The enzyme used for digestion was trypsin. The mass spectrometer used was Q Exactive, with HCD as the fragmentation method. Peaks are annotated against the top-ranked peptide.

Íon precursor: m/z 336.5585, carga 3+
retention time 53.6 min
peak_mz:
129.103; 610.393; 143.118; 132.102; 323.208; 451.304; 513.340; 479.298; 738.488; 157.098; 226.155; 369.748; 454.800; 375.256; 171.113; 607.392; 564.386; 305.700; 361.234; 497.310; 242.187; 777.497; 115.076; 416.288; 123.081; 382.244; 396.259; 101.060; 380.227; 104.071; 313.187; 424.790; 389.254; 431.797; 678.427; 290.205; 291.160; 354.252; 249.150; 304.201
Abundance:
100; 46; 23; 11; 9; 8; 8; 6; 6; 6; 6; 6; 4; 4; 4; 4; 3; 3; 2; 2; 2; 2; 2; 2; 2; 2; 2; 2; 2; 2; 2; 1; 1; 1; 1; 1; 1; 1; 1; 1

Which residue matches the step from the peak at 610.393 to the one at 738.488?
The match is lysine (K): gap 128.095, residue mass 128.095.

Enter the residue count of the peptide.
It has 10 residues.

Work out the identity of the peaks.
132.102 is y1+ +L | 416.288 is y4+ +KGV | 513.340 is y5+ +P | 610.393 is y6+ +P | 305.700 is y6++ | 738.488 is y7+ +K | 369.748 is y7++ | 454.800 is y9++ +GI | 157.098 is b2+ +VG | 777.497 is b8+ | 389.254 is b8++ | 361.234 is y7-NH3++ | 129.103 is a2+ | 242.187 is a3+ | 143.118 is int GI-CO | 171.113 is int GI | 226.155 is int KP | 323.208 is int KPP | 380.227 is int PPKG | 382.244 is int PKGV | 396.259 is int GIKP | 451.304 is int KPPK | 479.298 is int PPKGV

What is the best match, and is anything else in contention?
- VGIKPPKGVL (99%)